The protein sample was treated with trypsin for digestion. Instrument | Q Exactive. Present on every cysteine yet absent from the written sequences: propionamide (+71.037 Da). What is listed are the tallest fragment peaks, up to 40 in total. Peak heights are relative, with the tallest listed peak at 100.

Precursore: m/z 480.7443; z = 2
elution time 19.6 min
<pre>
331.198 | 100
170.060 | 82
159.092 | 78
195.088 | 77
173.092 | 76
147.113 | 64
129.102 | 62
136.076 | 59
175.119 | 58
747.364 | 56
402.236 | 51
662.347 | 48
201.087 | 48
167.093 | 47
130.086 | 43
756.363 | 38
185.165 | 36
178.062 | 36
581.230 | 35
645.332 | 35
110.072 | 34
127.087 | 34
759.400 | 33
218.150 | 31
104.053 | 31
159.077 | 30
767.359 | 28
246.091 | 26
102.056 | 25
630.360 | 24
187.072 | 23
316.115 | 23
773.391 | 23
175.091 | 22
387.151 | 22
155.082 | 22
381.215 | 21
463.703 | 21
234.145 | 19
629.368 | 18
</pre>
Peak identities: immonium E = 102.056, immonium M = 104.053, y1-H2O = 129.102, y1-NH3 = 130.086, y1 = 147.113, a2 = 173.092, b2 = 201.087, y2 = 234.145, y3 = 331.198, y4 = 402.236, y6 = 629.368
ID: AEMNIAPSK
ID confidence: 99%
Other candidates: -
Mods: none
Elemental formula: C40H69N11O14S
Precursor error: -0.6 ppm
Cleavages seen: 6 of 8
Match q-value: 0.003
Residues the ladder does not order: A1-E2, N4-I5